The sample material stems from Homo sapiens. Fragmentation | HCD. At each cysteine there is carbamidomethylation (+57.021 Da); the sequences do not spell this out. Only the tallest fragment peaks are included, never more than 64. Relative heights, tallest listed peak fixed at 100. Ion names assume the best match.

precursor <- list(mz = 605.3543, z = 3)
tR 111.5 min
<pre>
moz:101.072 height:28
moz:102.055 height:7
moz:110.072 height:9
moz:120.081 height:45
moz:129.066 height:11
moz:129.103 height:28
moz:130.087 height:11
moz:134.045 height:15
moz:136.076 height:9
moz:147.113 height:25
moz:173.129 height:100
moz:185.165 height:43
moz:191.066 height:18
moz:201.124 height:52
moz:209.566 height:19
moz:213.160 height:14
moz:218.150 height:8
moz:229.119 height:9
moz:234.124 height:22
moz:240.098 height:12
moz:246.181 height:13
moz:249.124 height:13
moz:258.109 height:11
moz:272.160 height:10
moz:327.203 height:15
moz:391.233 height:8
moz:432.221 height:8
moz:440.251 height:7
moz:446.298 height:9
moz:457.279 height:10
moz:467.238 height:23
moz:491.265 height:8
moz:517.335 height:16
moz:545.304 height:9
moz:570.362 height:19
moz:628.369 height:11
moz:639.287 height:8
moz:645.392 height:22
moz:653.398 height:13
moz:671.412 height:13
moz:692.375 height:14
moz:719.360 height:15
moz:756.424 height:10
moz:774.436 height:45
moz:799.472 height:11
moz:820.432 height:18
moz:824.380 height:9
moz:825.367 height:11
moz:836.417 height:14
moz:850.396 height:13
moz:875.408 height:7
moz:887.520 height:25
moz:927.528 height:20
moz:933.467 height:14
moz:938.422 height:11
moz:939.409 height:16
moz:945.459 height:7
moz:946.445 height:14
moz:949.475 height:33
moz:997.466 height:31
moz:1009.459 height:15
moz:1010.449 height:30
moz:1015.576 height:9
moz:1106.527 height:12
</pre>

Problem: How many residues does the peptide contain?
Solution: Number of residues: 16.

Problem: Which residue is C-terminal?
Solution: K, lysine.

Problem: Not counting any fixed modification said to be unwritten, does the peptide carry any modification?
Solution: The answer is no.

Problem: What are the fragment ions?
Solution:
- imm(Q), 101.07
- imm(E), 102.06
- y1-H2O, 129.10
- y1-NH3, 130.09
- y1, 147.11
- y2, 246.18
- internal ASI, 272.16
- b6-H2O^2, 327.20
- b7-H2O^2, 391.23
- b4-NH3, 440.25
- y4, 446.30
- b4, 457.28
- y5, 517.34
- b5, 570.36
- y6-NH3, 628.37
- y6, 645.39
- b6-H2O, 653.40
- b6, 671.41
- y7-H2O, 756.42
- y7, 774.44
- b7, 799.47
- y8, 887.52
- b8, 927.53
- y9, 1015.58

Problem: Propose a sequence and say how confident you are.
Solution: {"KITNLTQQLEQASIVK": "99%"}

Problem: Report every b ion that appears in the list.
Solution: b4, b5, b6, b7 and b8.

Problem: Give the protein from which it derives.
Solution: Desmoplakin (DSP, P15924), residues 1611 to 1626.

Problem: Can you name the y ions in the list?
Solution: y1, y2, y4, y5, y6, y7, y8 and y9.